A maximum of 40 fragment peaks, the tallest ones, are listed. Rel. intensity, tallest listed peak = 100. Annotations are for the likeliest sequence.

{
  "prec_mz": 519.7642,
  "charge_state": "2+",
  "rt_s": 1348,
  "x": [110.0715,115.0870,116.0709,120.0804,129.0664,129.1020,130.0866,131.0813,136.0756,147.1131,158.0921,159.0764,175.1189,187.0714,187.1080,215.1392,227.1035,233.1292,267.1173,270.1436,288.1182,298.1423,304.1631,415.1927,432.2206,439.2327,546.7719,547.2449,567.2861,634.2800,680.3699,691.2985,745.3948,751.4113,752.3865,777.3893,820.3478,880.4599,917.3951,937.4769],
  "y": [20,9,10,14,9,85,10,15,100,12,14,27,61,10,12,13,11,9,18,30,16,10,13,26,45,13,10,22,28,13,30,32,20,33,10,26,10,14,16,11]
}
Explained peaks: 175.12 y1 +R, 439.23 y3 +YT, 567.29 y4 +Q, 680.37 y5 +L, 751.41 y6 +A, 880.46 y7 +E, 937.48 y8 +G, 159.08 b2 +TG, 288.12 b3 +E, 158.09 y1-17, 432.22 y7-17^2+, 131.08 a2, 187.07 internal-GE, 136.08 Imm-Y
Potential peptides:
1. TGEALQYTR [0.99]
PTMs: none
Chemical formula: C44H71N13O16
Precursor mass error: -0.3 ppm
Bonds covered: 7 of 8
Organism: Homo sapiens

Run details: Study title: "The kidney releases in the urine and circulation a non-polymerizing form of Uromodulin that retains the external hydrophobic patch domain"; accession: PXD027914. The origin of the sample is Homo sapiens. Experimental condition: material: urine; method: Orbitrap Exploris 480, FAIMS 3 compensation voltages, 180 min gradient. Protein cleavage by trypsin. Precursor fragmentation: HCD.